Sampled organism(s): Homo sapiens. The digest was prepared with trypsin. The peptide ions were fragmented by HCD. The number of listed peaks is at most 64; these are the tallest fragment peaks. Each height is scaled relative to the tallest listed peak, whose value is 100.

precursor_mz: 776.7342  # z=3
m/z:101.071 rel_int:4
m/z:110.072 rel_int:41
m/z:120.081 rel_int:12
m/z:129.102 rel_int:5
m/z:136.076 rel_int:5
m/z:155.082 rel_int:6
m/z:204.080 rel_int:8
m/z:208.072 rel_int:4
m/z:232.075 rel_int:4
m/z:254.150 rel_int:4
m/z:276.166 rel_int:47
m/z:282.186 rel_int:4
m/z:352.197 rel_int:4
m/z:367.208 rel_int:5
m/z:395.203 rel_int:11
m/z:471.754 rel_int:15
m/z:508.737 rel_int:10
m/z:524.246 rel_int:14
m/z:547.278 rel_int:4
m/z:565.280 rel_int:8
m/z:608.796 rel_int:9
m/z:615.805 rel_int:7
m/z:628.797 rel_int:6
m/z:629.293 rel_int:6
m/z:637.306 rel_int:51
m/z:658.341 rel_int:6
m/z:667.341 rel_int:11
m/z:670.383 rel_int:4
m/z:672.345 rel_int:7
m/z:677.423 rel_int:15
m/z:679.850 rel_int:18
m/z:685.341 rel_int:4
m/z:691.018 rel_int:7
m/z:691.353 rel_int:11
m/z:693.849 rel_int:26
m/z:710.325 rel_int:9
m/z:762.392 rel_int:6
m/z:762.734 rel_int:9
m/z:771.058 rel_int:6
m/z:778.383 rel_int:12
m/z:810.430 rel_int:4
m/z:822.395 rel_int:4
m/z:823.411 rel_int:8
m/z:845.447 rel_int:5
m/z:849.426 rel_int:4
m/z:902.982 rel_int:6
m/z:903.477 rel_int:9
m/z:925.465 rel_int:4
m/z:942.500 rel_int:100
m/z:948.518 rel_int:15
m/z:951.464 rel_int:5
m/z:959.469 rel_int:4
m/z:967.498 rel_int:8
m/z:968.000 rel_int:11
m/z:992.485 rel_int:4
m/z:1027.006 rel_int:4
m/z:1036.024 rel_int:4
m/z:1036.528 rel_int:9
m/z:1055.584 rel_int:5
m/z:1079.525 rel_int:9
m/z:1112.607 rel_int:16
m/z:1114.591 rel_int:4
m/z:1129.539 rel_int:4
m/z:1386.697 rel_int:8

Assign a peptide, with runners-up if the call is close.
(+43.01)-TLHEWLQQHGIPGLQGVDTR, 0.99

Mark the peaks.
101.071 → immonium Q
110.072 → immonium H
155.082 → int(PG)
276.166 → y2
367.208 → a3
395.203 → b3
471.754 → y9++
524.246 → b4
547.278 → y5
608.796 → b9++
628.797 → b10-NH3++
629.293 → b10-NH3++ iso1
637.306 → b10++
685.341 → b11-NH3++
691.018 → y18+++
691.353 → y18+++ iso1
693.849 → b11++
710.325 → b5
771.058 → p-NH3+++
823.411 → b6
845.447 → y8
902.982 → y16++
903.477 → y16++ iso1
925.465 → y9-NH3
942.500 → y9
951.464 → b7
967.498 → y17++
968.000 → y17++ iso1
1027.006 → b18++
1036.024 → y18++
1036.528 → y18++ iso1
1055.584 → y10
1079.525 → b8
1112.607 → y11
1386.697 → b11